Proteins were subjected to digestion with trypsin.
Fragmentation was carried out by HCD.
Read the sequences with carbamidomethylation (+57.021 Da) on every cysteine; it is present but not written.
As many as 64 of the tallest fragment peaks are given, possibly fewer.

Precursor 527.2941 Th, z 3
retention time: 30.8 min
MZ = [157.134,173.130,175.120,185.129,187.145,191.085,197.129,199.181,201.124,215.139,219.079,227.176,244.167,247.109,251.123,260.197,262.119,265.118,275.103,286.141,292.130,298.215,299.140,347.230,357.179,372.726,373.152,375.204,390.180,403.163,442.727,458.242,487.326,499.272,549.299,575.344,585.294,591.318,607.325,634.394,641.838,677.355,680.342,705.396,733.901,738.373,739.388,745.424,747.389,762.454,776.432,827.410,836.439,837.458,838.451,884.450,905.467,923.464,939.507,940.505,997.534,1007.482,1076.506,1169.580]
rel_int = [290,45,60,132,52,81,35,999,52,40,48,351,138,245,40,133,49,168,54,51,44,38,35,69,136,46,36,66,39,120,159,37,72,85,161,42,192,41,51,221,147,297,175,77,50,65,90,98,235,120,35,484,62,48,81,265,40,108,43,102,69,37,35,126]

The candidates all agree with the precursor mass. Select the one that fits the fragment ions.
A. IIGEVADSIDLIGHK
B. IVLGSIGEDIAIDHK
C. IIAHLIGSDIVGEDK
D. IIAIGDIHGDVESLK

Selected: D, IIAIGDIHGDVESLK.

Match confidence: very high, 99%
Fragment annotation:
199.181  a_2
227.176  b_2
677.355  y_13++
157.134  internal-IA-CO
884.450  y_8
747.389  y_7
585.294  y_11++
442.727  y_8++
641.838  y_12++
357.179  internal-AIGD
260.197  y_2
185.129  internal-IA
1169.580  y_11
499.272  y_9++
997.534  y_9
347.230  y_3
201.124  internal-SL
286.141  internal-IGD
733.901  y_14++
173.130  internal-SL-CO
575.344  y_5
298.215  b_3